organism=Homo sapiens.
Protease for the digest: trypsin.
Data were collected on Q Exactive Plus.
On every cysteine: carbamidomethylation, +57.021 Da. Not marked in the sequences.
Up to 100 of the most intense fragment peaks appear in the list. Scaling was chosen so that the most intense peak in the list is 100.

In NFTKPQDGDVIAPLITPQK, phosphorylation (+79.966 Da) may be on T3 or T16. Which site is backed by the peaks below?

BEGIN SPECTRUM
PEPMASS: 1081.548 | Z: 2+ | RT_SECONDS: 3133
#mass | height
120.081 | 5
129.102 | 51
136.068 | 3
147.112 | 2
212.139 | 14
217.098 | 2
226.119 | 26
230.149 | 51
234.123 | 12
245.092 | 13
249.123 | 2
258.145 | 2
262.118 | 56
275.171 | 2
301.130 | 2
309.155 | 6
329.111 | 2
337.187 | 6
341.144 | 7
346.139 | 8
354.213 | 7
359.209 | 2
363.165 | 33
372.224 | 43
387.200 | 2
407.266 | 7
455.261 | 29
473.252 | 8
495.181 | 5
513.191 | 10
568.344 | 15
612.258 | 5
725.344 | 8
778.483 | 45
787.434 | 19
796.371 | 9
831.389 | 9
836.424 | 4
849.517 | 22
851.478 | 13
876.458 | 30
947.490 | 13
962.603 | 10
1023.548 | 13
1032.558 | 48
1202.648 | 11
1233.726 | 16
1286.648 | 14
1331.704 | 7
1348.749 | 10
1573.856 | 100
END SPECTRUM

The assignment to T16 agrees with b3 at 363.165, y7 at 876.458 and y8 at 947.490, while the assignment to T3 does not. The site is T16, that is, NFTKPQDGDVIAPLIT(+79.97)PQK.

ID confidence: 99%
Annotated peaks: 120.081 is F immonium; 129.102 is y1-H2O; 147.112 is y1; 212.139 is TK-H2O internal; 226.119 is PQ internal; 230.149 is TK internal; 234.123 is a2; 245.092 is b2-NH3; 249.123 is FT internal; 258.145 is y2-NH3; 262.118 is b2; 275.171 is y2; 341.144 is PQD internal; 346.139 is b3-NH3; 354.213 is y3-H2O; 363.165 is b3; 372.224 is y3; 455.261 is y4-H3PO4; 473.252 is b4-H2O; 513.191 is PQDGD internal; 568.344 is y5-H3PO4; 612.258 is PQDGDV internal; 778.483 is y7-H3PO4; 787.434 is y15-H3PO4(2+); 831.389 is b7; 836.424 is y15(2+); 849.517 is y8-H3PO4; 851.478 is y16-H3PO4(2+); 876.458 is y7; 947.490 is y8; 962.603 is y9-H3PO4; 1032.558 is prec-H3PO4(2+); 1233.726 is y12-H3PO4; 1331.704 is y12; 1348.749 is y13-H3PO4; 1573.856 is y15-H3PO4